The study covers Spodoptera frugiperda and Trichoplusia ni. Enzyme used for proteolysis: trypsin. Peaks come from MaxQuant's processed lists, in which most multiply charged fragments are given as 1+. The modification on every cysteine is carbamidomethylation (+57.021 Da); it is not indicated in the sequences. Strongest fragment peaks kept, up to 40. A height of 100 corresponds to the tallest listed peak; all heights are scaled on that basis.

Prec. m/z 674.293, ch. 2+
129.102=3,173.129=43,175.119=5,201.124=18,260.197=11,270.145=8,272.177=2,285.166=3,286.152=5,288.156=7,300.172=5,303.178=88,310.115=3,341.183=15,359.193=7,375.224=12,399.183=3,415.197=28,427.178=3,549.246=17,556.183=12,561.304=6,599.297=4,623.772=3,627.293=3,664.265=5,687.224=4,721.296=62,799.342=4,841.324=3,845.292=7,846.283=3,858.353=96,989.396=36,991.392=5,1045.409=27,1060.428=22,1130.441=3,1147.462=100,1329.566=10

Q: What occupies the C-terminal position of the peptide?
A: Arginine (R)

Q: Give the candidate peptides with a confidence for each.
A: TVSAMHGDMDQR
ID confidence: 0.99

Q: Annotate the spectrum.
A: 173.129 -> a2, 175.119 -> y1, 201.124 -> b2, 270.145 -> b3-H2O, 285.166 -> y2-H2O, 286.152 -> y2-NH3, 288.156 -> b3, 303.178 -> y2, 310.115 -> internal HGD, 341.183 -> b4-H2O, 359.193 -> b4, 427.178 -> internal SAMH, 549.246 -> y4, 599.297 -> a6, 623.772 -> y11^2, 627.293 -> b6, 721.296 -> y6, 799.342 -> b8, 841.324 -> y7-NH3, 858.353 -> y7, 989.396 -> y8, 1045.409 -> b10, 1060.428 -> y9, 1130.441 -> y10-NH3, 1147.462 -> y10

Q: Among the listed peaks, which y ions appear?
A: y1, y2, y4, y6, y7, y8, y9, y10 and y11.

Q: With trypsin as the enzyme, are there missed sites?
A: The peptide contains none.

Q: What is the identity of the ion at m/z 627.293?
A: For m/z 627.293, the assignment is b6: the first 6 residues (TVSAMH), charge 1+.

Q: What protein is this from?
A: Eukaryotic initiation factor 4A (LOC118273207, A0A2H1WDX4, Spodoptera frugiperda), residues 313 to 324 (not unique: other genes encoding it, 2).